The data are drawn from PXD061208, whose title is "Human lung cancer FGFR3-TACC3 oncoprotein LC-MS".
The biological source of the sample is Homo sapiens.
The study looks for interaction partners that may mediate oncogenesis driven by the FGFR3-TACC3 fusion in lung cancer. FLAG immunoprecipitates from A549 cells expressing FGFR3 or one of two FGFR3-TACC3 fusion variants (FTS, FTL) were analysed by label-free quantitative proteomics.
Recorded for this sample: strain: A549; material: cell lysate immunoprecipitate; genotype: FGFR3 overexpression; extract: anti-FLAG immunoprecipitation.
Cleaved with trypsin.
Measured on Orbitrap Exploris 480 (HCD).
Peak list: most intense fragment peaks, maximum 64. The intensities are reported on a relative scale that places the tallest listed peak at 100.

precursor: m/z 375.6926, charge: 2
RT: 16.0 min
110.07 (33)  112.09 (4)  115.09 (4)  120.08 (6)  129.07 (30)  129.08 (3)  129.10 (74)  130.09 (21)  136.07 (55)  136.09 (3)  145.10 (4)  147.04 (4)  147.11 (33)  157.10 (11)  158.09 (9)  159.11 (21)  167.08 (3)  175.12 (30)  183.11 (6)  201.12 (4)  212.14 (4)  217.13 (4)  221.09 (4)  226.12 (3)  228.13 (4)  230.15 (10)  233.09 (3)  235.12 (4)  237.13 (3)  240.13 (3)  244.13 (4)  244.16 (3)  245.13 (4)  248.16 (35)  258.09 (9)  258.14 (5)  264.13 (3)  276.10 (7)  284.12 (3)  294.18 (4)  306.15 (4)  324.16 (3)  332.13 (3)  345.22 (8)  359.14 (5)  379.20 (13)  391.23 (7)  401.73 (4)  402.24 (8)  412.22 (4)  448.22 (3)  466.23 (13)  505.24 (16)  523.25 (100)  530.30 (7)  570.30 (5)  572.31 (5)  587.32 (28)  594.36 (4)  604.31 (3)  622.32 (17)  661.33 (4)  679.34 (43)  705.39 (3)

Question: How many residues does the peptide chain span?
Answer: 8 residues in total.

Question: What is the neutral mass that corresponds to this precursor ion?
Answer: M = (m/z − 1.00728) × 2 = 749.371 Da.

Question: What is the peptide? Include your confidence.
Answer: AGVGSMTK
P(correct): 99%

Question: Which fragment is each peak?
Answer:
y1 147.11
y2 248.16
y3 379.20
y4 466.23
y5 523.25
y6 622.32
y7 679.34
b2 129.07
b3 228.13
y1-H2O 129.10
y1-NH3 130.09
y2-H2O 230.15
y4-H2O 448.22
y5-H2O 505.24
y6-H2O 604.31
y7-H2O 661.33
int GV 157.10
int VGS-H2O 226.12
int MT 233.09
int VGS 244.13
int GSM-H2O 258.09
int GSM 276.10

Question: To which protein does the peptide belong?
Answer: Small ribosomal subunit protein eS19 (RPS19, P39019), residues 70 to 77.

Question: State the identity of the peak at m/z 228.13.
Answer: m/z 228.13 is identified as b3, representing the first 3 residues (AGV), charge 1+.